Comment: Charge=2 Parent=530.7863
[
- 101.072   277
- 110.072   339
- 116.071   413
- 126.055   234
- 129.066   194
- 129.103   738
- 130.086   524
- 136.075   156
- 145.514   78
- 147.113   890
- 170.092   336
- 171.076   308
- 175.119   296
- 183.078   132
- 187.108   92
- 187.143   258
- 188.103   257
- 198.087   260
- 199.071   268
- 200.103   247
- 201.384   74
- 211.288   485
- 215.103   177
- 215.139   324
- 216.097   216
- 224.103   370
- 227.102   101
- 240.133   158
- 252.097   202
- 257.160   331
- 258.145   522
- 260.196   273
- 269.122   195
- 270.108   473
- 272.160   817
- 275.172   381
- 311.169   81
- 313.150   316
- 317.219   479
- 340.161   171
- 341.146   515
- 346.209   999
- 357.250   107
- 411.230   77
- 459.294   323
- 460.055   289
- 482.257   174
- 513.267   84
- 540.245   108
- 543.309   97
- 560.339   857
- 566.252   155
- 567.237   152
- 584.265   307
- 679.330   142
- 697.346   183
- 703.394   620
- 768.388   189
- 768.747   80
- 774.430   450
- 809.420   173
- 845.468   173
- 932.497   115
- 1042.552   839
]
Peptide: QSAAE[+14.0157]TIAQK [fairly high, 90%]
Modified residues: methylation on E5; Theoretical neutral mass: 1059.5560 Da; Precursor mass error: +1.9 ppm; Share of listed intensity explained: 62%; Bonds covered: 9 of 9; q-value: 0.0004; Protein: Pyruvate dehydrogenase E1 component subunit alpha (pdhA, P21881); Protein positions: 216-225; Protein's organism: Bacillus subtilis; Neutral mass: 1059.558 Da; Residues whose order the peaks leave open: none
Fragment matches:
[
- 101.072   277 [a1]
- 110.072   339 [n/a]
- 116.071   413 [n/a]
- 126.055   234 [n/a]
- 129.066   194 [n/a]
- 129.103   738 [y1-H2O]
- 130.086   524 [y1-NH3]
- 136.075   156 [n/a]
- 145.514   78 [n/a]
- 147.113   890 [y1]
- 170.092   336 [n/a]
- 171.076   308 [n/a]
- 175.119   296 [n/a]
- 183.078   132 [n/a]
- 187.108   92 [int. AE[+14.0157]-CO]
- 187.143   258 [int. TI-CO]
- 188.103   257 [a2]
- 198.087   260 [b2-H2O]
- 199.071   268 [b2-NH3]
- 200.103   247 [int. AQ]
- 201.384   74 [n/a]
- 211.288   485 [n/a]
- 215.103   177 [int. AE[+14.0157]]
- 215.139   324 [int. TI]
- 216.097   216 [b2]
- 224.103   370 [n/a]
- 227.102   101 [n/a]
- 240.133   158 [n/a]
- 252.097   202 [n/a]
- 257.160   331 [y2-H2O]
- 258.145   522 [y2-NH3]
- 260.196   273 [n/a]
- 269.122   195 [b3-H2O]
- 270.108   473 [b3-NH3]
- 272.160   817 [y5-NH3++]
- 275.172   381 [y2]
- 311.169   81 [n/a]
- 313.150   316 [n/a]
- 317.219   479 [n/a]
- 340.161   171 [b4-H2O]
- 341.146   515 [b4-NH3]
- 346.209   999 [y3]
- 357.250   107 [n/a]
- 411.230   77 [n/a]
- 459.294   323 [y4]
- 460.055   289 [n/a]
- 482.257   174 [n/a]
- 513.267   84 [n/a]
- 540.245   108 [n/a]
- 543.309   97 [y5-NH3]
- 560.339   857 [y5]
- 566.252   155 [n/a]
- 567.237   152 [n/a]
- 584.265   307 [b6-H2O]
- 679.330   142 [n/a]
- 697.346   183 [b7-H2O]
- 703.394   620 [y6]
- 768.388   189 [b8-H2O]
- 768.747   80 [n/a]
- 774.430   450 [y7]
- 809.420   173 [n/a]
- 845.468   173 [y8]
- 932.497   115 [y9]
- 1042.552   839 [n/a]
]

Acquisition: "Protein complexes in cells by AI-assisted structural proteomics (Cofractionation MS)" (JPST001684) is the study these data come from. The sample was prepared from Bacillus subtilis subsp. subtilis str. 168. Sample conditions: strain: 168. The digestion used trypsin. MS/MS acquired on Q Exactive.